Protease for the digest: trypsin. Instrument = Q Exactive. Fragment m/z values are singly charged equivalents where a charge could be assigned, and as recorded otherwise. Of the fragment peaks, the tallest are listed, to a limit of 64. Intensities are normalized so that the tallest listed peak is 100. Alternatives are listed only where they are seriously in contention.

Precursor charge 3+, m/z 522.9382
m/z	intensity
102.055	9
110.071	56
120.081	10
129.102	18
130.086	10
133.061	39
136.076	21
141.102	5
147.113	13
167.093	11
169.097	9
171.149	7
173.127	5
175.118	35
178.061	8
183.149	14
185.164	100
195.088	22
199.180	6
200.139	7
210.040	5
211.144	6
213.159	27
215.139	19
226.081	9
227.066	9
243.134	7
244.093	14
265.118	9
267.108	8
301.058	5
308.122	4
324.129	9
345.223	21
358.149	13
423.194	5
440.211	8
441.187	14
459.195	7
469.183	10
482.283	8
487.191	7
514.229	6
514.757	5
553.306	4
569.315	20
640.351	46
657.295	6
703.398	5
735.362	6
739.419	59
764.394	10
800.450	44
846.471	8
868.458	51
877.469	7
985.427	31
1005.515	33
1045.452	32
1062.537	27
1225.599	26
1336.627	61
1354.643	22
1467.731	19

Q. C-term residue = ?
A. R, arginine.

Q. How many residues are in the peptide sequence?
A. It has 14 residues.

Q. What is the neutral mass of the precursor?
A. 1565.793 Da, where the mass equals 3 times (m/z − 1.00728).

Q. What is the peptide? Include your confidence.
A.
1. VLEYGHEVASHGLR 99%

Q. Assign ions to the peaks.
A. Imm-E at 102.055; Imm-H at 110.071; Imm-Y at 136.076; internal-GH-28 at 167.093; y1 at 175.118; a2 at 185.164; internal-GH at 195.088; b2 at 213.159; internal-LE-28 at 215.139; internal-LE at 243.134; internal-HE at 267.108; internal-GHE at 324.129; y3 at 345.223; internal-YGH at 358.149; internal-GHEV at 423.194; y4 at 482.283; internal-EYGH at 487.191; y5 at 569.315; y6 at 640.351; y7 at 739.419; y8 at 868.458; y9 at 1005.515; y10 at 1062.537; y11 at 1225.599; y12-18 at 1336.627; y12 at 1354.643; y13 at 1467.731

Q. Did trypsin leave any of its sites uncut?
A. Zero.